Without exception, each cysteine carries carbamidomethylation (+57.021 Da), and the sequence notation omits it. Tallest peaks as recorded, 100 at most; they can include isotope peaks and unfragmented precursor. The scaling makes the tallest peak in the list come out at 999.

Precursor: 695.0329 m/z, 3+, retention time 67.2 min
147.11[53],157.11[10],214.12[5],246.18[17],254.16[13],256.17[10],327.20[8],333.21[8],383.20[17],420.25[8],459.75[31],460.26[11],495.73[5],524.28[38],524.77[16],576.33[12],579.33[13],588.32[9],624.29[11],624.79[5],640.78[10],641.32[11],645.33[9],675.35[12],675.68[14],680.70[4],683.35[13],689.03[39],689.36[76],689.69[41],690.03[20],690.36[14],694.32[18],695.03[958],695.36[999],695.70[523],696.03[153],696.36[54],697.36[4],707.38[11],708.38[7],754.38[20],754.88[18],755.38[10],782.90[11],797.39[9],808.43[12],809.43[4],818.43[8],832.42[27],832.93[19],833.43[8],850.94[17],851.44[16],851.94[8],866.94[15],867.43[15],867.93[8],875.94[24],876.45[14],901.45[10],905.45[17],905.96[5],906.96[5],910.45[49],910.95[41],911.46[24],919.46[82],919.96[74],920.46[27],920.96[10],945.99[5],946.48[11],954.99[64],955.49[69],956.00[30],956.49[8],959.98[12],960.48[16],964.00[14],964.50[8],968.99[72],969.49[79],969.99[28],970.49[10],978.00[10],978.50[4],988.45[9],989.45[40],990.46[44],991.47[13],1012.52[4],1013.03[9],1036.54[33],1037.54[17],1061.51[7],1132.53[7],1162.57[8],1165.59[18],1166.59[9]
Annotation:
147.11 y1
246.18 y2
333.21 y3
420.25 y4
576.33 y6
459.75 y9++
524.28 y10++
1162.57 y11
850.94 y16++
964.00 y18++
254.16 b2
383.20 b3
579.33 b5
707.38 b6
808.43 b7
1036.54 b9
1165.59 b10
754.38 b13++
782.90 b14++
832.42 b15++
875.94 b16++
919.46 b17++
968.99 b18++
954.99 y18-H2O++
866.94 b16-H2O++
910.45 b17-H2O++
959.98 b18-H2O++
960.48 b18-NH3++
689.03 prec-H2O+++
689.36 prec-NH3+++
695.03 prec+++
460.26 y9++ isotope
524.77 y10++ isotope
689.69 prec-NH3+++ isotope
690.03 prec-NH3+++ 2nd isotope
690.36 prec-NH3+++ 3rd isotope
695.36 prec+++ isotope
695.70 prec+++ 2nd isotope
696.03 prec+++ 3rd isotope
708.38 b6 isotope
754.88 b13++ isotope
755.38 b13++ 2nd isotope
809.43 b7 isotope
832.93 b15++ isotope
833.43 b15++ 2nd isotope
851.44 y16++ isotope
851.94 y16++ 2nd isotope
867.43 b16-H2O++ isotope
867.93 b16-H2O++ 2nd isotope
876.45 b16++ isotope
910.95 b17-H2O++ isotope
919.96 b17++ isotope
920.46 b17++ 2nd isotope
920.96 b17++ 3rd isotope
955.49 y18-H2O++ isotope
956.00 y18-H2O++ 2nd isotope
964.50 y18++ isotope
969.49 b18++ isotope
969.99 b18++ 2nd isotope
970.49 b18++ 3rd isotope
1037.54 b9 isotope
1166.59 b10 isotope
Likeliest peptide: RPEPVQTLDEARDGVSSVK (0.99)
Modified residues: none | Formula: C87H147N27O32 | Precursor error: +3.0 ppm | Matched intensity: 90% | Bond coverage: 15 of 18

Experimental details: Sample source (organism): Homo sapiens. Sample conditions: strain: HEK293T; material: cells. The digestion used trypsin. Fragmentation: HCD.